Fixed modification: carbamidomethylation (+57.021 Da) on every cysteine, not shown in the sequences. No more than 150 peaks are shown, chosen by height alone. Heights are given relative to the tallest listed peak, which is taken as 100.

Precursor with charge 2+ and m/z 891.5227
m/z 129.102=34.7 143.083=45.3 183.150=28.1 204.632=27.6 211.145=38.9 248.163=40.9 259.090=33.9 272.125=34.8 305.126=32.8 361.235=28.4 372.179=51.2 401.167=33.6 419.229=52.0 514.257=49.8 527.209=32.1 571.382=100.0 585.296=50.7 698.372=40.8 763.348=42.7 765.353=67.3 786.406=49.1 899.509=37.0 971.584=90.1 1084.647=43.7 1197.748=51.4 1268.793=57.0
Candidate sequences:
* AAEELALISGQKPLITK: 99%
Calculated mass: 1781.0299 Da
Mass error: +0.6 ppm
Matched intensity: 65%
Bonds covered: 9 of 16
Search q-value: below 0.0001
Source protein: Large ribosomal subunit protein uL5 (rplE, Q04MM4)
Species: Streptococcus pneumoniae
What each peak is: 571.382 [y5], 971.584 [y9], 1268.793 [y12], 1197.748 [y11], 372.179 [internal-EEL], 585.296 [b6], 514.257 [b5], 143.083 [b2], 248.163 [y2], 698.372 [b7], 211.145 [internal-PL], 272.125 [b3], 129.102 [y1-H2O], 259.090 [internal-EE], 401.167 [b4], 183.150 [internal-PL-CO]

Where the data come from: Organisms in this study: Streptococcus pneumoniae TIGR4 and Streptococcus pneumoniae D39. Protease used: trypsin. For these measurements the instrument was Q Exactive HF.